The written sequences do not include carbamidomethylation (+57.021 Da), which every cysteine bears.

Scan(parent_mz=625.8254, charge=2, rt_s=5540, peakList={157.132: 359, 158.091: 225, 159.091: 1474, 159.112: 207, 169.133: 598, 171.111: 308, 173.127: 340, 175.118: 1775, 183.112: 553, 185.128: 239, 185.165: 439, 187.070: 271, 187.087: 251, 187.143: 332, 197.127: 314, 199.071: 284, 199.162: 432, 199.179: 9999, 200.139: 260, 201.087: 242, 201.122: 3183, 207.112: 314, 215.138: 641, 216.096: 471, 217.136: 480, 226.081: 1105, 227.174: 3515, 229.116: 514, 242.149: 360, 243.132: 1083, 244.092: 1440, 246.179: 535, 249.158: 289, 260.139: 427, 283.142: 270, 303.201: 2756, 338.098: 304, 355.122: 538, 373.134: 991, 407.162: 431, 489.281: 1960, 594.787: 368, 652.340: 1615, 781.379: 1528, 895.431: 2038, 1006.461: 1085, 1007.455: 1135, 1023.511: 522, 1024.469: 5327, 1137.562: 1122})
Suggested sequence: LLENEYWGVK (confidence 99%)
Elemental formula: C59H87N13O17; Monoisotopic mass: 1249.6343 Da; Error: +1.6 ppm; Explained intensity: 73%; Cleavages seen: 8 of 9; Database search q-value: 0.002; Measured neutral mass: 1249.636 Da
Fragment ions: 159.091 is imm W; 199.179 is a2; 215.138 is internal LE-CO; 216.096 is internal EN-CO; 226.081 is internal EN-H2O; 227.174 is b2; 243.132 is internal LE; 244.092 is internal EN; 246.179 is y2; 303.201 is y3; 355.122 is internal ENE-H2O; 373.134 is internal ENE; 489.281 is y4; 652.340 is y5; 781.379 is y6; 895.431 is y7; 1006.461 is y8-H2O; 1007.455 is y8-H2O+i; 1024.469 is y8; 1137.562 is y9

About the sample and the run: The digesting enzyme was trypsin. Acquired on Q Exactive.